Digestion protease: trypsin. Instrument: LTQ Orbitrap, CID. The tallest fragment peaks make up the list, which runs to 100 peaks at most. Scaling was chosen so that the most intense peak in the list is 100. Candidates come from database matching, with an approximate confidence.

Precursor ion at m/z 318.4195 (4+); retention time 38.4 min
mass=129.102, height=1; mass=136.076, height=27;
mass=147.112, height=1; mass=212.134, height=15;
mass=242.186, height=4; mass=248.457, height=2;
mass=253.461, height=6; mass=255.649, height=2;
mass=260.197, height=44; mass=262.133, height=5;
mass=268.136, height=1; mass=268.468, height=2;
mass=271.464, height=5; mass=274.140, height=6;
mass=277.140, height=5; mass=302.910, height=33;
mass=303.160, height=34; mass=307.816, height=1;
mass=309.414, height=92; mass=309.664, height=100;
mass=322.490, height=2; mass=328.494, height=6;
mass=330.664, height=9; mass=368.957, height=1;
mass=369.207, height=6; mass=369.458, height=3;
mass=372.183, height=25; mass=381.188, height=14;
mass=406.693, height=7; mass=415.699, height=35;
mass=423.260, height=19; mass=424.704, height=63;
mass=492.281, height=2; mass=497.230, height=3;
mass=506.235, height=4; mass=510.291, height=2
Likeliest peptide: THHNAVTSYLK (prob. 99%)
Modified residues: none
Calculated mass: 1269.6466 Da
Matched intensity: 46%
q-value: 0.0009
Marked peaks:
y1 147.112
y2 260.197
y3 423.260
y3++ 212.134
y4 510.291
y4++ 255.649
b6++ 330.664
b7++ 381.188
b8++ 424.704
b9++ 506.235
y1-H2O 129.102
y2-H2O 242.186
y4-H2O 492.281
b7-H2O++ 372.183
b8-H2O++ 415.699
b9-H2O++ 497.230
imm. Y 136.076